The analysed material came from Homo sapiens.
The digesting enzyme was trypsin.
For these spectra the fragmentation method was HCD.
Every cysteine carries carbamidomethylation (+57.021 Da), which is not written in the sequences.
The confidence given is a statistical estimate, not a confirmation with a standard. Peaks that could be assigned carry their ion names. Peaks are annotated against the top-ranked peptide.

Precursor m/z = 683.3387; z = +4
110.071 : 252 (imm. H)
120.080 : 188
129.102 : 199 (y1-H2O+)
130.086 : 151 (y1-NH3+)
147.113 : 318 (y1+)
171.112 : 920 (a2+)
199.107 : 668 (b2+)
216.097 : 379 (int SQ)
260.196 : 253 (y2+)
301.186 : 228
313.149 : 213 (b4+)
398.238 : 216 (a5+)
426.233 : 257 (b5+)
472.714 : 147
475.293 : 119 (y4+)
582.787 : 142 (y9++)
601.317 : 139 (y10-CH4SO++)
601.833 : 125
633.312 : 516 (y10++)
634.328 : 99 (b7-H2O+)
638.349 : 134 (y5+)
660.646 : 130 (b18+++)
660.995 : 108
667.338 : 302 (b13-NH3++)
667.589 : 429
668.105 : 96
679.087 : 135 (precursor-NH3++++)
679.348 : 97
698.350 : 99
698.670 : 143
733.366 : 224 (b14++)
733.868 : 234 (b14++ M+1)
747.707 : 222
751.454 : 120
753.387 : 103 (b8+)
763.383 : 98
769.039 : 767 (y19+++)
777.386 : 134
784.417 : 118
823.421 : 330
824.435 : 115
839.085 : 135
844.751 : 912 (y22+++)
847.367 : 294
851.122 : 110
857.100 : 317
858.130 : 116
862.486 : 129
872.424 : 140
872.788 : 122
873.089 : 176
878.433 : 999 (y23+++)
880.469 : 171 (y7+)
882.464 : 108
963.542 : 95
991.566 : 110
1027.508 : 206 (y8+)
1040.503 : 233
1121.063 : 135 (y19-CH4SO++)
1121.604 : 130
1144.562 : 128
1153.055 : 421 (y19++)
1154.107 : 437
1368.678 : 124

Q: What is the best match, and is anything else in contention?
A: PTGGLPETAREQLDTHM[+15.9949]ELYSQLK
Estimated confidence: 99%
Runners-up: -

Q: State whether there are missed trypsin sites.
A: Yes; the enzyme missed 1, after R10.

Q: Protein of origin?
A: Microtubule-actin cross-linking factor 1, isoforms 6/7 (MACF1, O94854), residues 2487 to 2510.

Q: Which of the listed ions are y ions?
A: y1, y2, y4, y5, y7, y8, y9, y10, y19, y22 and y23.

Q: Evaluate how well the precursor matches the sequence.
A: Error in ppm: -2.7 (calculated m/z 683.3405).